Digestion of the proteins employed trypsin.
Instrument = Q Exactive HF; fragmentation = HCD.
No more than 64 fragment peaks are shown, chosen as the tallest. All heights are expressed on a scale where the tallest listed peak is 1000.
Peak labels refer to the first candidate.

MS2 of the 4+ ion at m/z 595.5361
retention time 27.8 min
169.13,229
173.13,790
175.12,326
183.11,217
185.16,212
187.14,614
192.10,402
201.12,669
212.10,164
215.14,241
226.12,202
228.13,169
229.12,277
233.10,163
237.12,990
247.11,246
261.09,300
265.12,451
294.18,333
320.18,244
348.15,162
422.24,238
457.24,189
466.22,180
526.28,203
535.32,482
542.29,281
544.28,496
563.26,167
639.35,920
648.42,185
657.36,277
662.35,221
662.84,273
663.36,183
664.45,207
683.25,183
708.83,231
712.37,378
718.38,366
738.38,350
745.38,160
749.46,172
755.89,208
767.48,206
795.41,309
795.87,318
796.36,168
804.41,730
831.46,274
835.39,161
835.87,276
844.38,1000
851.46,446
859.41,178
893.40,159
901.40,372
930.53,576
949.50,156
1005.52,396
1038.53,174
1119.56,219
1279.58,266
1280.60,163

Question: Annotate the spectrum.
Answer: {"y2 +FK": 294.18, "y3 +Y": 457.24, "y4 +S": 544.28, "y5 +L": 657.36, "y8 +PNH": 1005.52, "y9 +N": 1119.56, "y10 +C[Carbamidomethyl]": 1279.58, "y11(2+) +H": 708.83, "y13(2+) +SS": 795.87, "y14(2+) +P": 844.38, "y14(3+)": 563.26, "y15(2+) +N": 901.40, "b2 +VT": 201.12, "y4-H2O": 526.28, "y5-H2O": 639.35, "y5-H2O(2+)": 320.18, "y14-H2O(2+)": 835.39, "y14-NH3(2+)": 835.87, "b2-H2O": 183.11, "b8-NH3": 859.41, "a2": 173.13, "internal PSSHC[Carbamidomethyl]N": 683.25}

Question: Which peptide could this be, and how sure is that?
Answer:
1. VTYTINPSSHC[Carbamidomethyl]NPNHLSYFK (very high, 99%)

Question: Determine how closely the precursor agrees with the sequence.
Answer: The computed m/z is 595.5351; the error is therefore +1.6 ppm.

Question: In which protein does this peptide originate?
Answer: E3 ubiquitin-protein ligase HUWE1 (HUWE1, Q7Z6Z7), residues 4089 to 4108.

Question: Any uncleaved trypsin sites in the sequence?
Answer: Zero.